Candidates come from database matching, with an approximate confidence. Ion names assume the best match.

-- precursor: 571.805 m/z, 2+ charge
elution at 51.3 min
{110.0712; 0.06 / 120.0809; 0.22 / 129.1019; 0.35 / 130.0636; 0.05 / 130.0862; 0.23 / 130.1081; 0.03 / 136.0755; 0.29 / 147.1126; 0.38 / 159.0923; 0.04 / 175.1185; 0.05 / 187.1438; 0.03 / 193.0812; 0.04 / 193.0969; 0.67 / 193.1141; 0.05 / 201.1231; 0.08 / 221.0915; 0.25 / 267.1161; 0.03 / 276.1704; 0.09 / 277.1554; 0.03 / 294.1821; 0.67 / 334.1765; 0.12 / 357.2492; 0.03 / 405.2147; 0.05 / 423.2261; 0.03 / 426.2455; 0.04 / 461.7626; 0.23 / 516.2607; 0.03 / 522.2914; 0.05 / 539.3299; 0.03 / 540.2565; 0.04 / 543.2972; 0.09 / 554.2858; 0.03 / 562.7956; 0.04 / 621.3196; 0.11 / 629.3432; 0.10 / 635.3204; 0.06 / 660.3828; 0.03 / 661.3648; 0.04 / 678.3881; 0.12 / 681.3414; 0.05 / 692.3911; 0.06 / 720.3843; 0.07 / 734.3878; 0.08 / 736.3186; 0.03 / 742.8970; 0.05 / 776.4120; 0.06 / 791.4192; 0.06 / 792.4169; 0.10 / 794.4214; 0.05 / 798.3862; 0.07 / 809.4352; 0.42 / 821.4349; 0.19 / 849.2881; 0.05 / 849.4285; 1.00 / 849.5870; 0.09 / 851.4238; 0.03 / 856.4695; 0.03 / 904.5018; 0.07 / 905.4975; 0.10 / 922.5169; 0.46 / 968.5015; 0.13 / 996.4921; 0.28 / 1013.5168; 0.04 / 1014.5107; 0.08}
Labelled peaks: y1 +K (147.1126), y2 +F (294.1821), y3 +E (423.2261), y4 +V (522.2914), y5 +R (678.3881), y6 +M (809.4352), y6^2 (405.2147), y7 +L (922.5169), y7^2 (461.7626), y8^2 +Y (543.2972), b2 +GY (221.0915), b3 +L (334.1765), b5 +MR (621.3196), b6 +V (720.3843), b7 +E (849.4285), b8 +F (996.4921), y1-18 (129.1019), y1-17 (130.0862), y2-18 (276.1704), y2-17 (277.1554), y5-18 (660.3828), y5-17 (661.3648), y6-18 (791.4192), y6-17 (792.4169), y7-18 (904.5018), y7-17 (905.4975), a2 (193.0969), a6 (692.3911), a7 (821.4349), a8 (968.5015), p-18^2 (562.7956), MRVE internal (516.2607), immonium F (120.0809), immonium Y (136.0755)
ID: GYLMRVEFK
Confidence: secure
Alternatives: none found
PTMs: none
Formula: C53H83N13O13S
Matched intensity: 83%
Observed mass: 1141.595 Da
Stretches of unproven order: none

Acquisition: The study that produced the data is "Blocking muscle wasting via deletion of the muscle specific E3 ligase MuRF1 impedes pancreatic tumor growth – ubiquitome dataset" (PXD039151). The origin of the sample is Mus musculus. For digestion, trypsin was used. Measured on Orbitrap Fusion Lumos (HCD).